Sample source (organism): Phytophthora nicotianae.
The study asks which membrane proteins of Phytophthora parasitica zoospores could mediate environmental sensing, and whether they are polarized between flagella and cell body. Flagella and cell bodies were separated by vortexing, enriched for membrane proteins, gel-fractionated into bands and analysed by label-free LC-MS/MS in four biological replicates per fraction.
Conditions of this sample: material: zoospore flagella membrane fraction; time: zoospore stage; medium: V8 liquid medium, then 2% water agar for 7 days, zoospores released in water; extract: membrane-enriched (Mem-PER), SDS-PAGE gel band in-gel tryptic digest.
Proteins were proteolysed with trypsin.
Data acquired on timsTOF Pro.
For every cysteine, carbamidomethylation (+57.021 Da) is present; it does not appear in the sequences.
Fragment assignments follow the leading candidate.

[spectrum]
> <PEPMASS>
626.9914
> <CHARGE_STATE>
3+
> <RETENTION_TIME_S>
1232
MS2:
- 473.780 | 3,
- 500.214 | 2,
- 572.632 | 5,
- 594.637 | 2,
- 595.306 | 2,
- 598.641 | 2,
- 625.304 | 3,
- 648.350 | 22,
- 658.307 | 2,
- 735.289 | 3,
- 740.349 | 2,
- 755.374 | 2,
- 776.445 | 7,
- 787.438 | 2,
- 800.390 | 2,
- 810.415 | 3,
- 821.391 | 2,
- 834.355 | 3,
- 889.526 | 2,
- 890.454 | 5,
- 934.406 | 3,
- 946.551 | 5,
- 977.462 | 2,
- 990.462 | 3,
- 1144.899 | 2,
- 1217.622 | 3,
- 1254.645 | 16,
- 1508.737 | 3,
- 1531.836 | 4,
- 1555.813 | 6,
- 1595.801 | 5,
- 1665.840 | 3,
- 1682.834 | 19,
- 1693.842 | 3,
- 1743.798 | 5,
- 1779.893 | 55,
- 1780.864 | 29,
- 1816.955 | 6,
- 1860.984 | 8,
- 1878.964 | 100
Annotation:
1878.964: precursor
1779.893: y16
648.350: y5
1682.834: y15
776.445: y6
890.454: y16(2+)
946.551: y8
1595.801: y14
1665.840: y15-NH3
735.289: b7
834.355: b8
473.780: y8(2+)
500.214: b5-H2O
889.526: y7
Best hit: VPSSM[Oxidation]CGVVGIKPTFQR
Certainty: very high, 99%
Elemental formula: C81H135N23O24S2 | Explained intensity: 66% | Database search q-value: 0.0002 | Precursor neutral mass: 1877.952 Da | Residues the ladder does not order: S4-G7, P13-R17